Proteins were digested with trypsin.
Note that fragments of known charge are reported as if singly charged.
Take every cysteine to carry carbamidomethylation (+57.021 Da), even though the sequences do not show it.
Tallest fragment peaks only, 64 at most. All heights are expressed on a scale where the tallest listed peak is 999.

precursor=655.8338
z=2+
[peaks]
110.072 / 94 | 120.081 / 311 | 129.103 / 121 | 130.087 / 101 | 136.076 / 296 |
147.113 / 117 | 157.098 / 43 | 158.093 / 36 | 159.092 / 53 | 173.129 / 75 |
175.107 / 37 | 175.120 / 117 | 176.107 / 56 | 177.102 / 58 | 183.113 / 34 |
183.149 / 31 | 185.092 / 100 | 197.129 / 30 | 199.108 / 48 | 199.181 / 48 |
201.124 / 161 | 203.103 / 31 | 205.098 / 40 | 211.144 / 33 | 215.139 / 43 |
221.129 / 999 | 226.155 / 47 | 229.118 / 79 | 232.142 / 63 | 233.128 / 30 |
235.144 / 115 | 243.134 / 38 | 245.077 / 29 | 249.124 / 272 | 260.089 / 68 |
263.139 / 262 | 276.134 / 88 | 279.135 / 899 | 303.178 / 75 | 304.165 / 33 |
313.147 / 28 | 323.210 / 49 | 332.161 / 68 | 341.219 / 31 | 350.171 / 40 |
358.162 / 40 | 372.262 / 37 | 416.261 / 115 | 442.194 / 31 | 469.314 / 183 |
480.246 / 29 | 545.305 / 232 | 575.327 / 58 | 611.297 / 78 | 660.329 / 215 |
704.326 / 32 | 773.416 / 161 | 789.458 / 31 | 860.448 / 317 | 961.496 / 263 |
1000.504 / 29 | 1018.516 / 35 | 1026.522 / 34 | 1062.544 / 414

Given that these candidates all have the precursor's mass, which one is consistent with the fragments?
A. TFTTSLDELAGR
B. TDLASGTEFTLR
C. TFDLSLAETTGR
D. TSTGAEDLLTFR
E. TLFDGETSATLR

Option: A; peptide: TFTTSLDELAGR.

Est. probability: 99%
Peak labels: Imm-F (120.08) | y1-NH3 (158.09) | int SL-CO (173.13) | int TT-CO (175.11) | y1 (175.12) | int SL-H2O (183.11) | int TT-H2O (185.09) | int SL (201.12) | int TT (203.10) | int EL-CO (215.14) | a2 (221.13) | int LD (229.12) | y2 (232.14) | int EL (243.13) | int DE (245.08) | b2 (249.12) | y3 (303.18) | b3-H2O (332.16) | b3 (350.17) | int LDE (358.16) | y4 (416.26) | y5 (545.31) | y6 (660.33) | y7 (773.42) | y8 (860.45) | y9 (961.50) | y10 (1062.54)